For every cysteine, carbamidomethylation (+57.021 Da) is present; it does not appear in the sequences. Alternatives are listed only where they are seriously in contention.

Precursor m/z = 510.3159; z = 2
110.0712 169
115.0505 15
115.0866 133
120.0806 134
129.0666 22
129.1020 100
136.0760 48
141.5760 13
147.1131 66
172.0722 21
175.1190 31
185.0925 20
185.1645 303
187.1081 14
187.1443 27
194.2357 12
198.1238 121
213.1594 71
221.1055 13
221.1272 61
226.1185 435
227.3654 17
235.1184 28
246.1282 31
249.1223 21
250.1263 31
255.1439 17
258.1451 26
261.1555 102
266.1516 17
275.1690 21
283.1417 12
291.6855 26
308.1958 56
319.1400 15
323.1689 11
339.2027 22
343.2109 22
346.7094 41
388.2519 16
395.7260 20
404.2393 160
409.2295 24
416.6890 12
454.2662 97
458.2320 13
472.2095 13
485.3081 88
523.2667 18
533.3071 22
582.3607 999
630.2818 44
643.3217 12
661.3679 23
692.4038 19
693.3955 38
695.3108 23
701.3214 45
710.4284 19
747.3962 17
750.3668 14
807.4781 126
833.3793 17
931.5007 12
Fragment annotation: 129.1020 -> y1-H2O, 147.1131 -> y1, 185.1645 -> a2, 198.1238 -> int. PQ-CO, 213.1594 -> b2, 226.1185 -> int. PQ, 258.1451 -> y2-NH3, 275.1690 -> y2, 291.6855 -> y5 2+, 308.1958 -> int. PPL, 323.1689 -> int. PQP, 339.2027 -> int. PLQ, 388.2519 -> y3, 395.7260 -> y7-NH3 2+, 404.2393 -> y7 2+, 485.3081 -> y4, 533.3071 -> int. PQPPL, 582.3607 -> y5, 661.3679 -> int. PQPPLQ, 693.3955 -> y6-NH3, 710.4284 -> y6, 807.4781 -> y7
Match: IVPQPPLQK
ID confidence: 0.99
Modified residues: none
Chemical formula: C48H82N12O12
Mass error: -0.3 ppm
Cleavages seen: 7 of 8
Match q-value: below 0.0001
Protein match: Protein transport protein Sec24B (SEC24B, O95487)
Residues: 1139-1147
Taxon: Homo sapiens
Precursor neutral mass: 1018.617 Da
Stretches of unproven order: I1-V2

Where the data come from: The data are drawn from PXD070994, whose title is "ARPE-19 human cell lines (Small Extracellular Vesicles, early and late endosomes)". Material from Homo sapiens was analysed. Experimental condition: strain: ARPE-19; material: late endosomes; genotype: wild type. Proteins were cut into peptides with trypsin. Instrument for these spectra: Q Exactive HF.